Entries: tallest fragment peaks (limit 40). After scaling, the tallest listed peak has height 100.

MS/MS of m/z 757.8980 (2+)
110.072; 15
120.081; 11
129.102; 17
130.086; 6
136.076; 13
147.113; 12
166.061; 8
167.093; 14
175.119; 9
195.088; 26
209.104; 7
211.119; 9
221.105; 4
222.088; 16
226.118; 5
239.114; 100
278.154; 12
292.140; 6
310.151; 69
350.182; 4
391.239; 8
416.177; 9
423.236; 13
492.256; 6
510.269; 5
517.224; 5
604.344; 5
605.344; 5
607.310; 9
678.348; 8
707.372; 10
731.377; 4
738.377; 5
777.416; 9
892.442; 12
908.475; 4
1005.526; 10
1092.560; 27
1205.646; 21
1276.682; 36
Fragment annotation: {"y1": 147.113, "y2": 278.154, "y3": 391.239, "y5": 607.310, "y6": 678.348, "y7": 777.416, "y8": 892.442, "y9": 1005.526, "y10": 1092.560, "y11": 1205.646, "y12": 1276.682, "y13²⁺": 707.372, "b2": 239.114, "b3": 310.151, "b4": 423.236, "b5": 510.269, "b7": 738.377, "b9": 908.475, "y1-H2O": 129.102, "y1-NH3": 130.086, "b2-H2O": 221.105, "b3-H2O": 292.140, "b5-H2O": 492.256, "b6-H2O": 605.344, "a2": 211.119, "int HA": 209.104, "immonium H": 110.072}
Proposed sequence: THALSIDVASELMK
Estimated probability: 0.99
Monoisotopic mass: 1513.7810 Da
Explained intensity: 78%
Bonds covered: 12 of 13
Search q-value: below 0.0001
Protein: Protein translocase subunit SecE (secE, Q1D7U9)
Position in protein: 85-98
Measured neutral mass: 1513.781 Da
Residues whose order the peaks leave open: S10-E11

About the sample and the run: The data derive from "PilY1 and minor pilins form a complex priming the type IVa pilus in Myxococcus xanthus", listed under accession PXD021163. This one is from Myxococcus xanthus DK 1622. Sample conditions: strain: DK1622 derivative. The proteins were cleaved with trypsin. Acquired on Q Exactive.